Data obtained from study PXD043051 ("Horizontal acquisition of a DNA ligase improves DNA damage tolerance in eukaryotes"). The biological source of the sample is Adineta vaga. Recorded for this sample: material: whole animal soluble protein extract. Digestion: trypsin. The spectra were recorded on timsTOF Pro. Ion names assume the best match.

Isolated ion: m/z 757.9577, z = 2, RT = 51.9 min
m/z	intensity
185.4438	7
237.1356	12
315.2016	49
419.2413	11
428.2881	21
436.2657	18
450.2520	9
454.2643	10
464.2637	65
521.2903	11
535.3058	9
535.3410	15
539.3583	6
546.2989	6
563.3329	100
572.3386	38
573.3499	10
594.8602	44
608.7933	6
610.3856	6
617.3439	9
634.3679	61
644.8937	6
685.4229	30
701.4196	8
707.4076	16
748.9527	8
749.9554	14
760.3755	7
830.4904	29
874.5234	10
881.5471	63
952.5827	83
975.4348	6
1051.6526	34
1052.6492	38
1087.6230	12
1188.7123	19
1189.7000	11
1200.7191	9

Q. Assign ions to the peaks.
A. 315.20 y(3) +PAK, 428.29 y(4) +L, 572.34 y(6) +GS, 685.42 y(7) +I, 881.55 y(9) +PV, 952.58 y(10) +A, 1051.65 y(11) +V, 1188.71 y(12) +H, 594.86 y(12)++, 701.42 y(14)++ +NV, 464.26 b(4), 563.33 b(5) +V, 634.37 b(6) +A, 830.49 b(8) +PV, 1087.62 b(11) +IGS, 1200.72 b(12) +L, 546.30 b(5)-NH3, 617.34 b(6)-NH3, 535.31 b(11)-H2O++, 436.27 a(4), 748.95 p-H2O++, 237.14 int. VH, 454.26 int. PVIGS, 1052.65 y(11) 13C

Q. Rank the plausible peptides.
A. LNVHVAPVIGSLPAK
Assignment confidence: 99%

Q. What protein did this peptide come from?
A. Ig-like domain-containing protein (XAT740_LOCUS19647, A0A814QZZ7, Adineta ricciae), residues 4688 to 4702; number of other genes with the same peptide: 10.

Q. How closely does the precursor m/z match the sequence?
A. Computed m/z 757.9563, giving +1.8 ppm error.

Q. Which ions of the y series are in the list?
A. y3, y4, y6, y7, y9, y10, y11, y12 and y14.

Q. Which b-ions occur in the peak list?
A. b4, b5, b6, b8, b11 and b12.